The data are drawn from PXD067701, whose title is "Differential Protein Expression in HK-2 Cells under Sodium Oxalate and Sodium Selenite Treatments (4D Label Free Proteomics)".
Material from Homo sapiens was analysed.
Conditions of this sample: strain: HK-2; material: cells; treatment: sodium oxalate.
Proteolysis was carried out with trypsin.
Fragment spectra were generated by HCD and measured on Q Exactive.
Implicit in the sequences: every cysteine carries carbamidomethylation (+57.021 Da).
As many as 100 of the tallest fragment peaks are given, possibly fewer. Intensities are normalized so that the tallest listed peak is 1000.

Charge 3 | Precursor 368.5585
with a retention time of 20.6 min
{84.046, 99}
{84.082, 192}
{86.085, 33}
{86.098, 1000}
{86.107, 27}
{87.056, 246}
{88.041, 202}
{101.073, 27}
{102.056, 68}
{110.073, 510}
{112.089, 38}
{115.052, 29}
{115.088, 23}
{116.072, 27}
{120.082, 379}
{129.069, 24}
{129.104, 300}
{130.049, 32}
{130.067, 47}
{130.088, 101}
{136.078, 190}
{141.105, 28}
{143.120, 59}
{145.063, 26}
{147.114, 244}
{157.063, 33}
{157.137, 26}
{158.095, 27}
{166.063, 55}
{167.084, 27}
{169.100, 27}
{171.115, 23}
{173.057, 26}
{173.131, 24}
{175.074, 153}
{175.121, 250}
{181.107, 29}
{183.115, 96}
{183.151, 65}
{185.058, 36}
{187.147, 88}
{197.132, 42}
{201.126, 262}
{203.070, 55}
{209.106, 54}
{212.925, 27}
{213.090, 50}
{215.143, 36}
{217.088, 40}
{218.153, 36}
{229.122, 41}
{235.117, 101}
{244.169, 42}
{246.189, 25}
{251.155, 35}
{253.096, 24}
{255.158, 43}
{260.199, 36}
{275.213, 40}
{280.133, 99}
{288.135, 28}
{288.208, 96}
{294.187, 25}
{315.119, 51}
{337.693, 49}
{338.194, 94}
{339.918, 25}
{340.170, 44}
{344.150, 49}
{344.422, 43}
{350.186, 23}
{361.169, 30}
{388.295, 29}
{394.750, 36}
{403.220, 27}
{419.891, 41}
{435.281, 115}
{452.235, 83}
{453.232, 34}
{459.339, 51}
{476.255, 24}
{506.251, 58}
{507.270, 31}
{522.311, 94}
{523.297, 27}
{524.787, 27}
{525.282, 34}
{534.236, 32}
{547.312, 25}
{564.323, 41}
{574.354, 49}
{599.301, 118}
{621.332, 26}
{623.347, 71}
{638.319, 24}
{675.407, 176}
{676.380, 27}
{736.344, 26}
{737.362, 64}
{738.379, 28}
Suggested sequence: SSNKSLNLLK
ID confidence: 0.55
Explained peaks:
84.082 → immonium K-NH3
86.098 → immonium L/I
87.056 → immonium N
129.104 → y1-H2O
130.088 → y1-NH3
147.114 → y1
157.063 → b2-H2O
175.074 → b2
187.147 → y3²⁺
209.106 → b4²⁺
244.169 → y4²⁺
260.199 → y2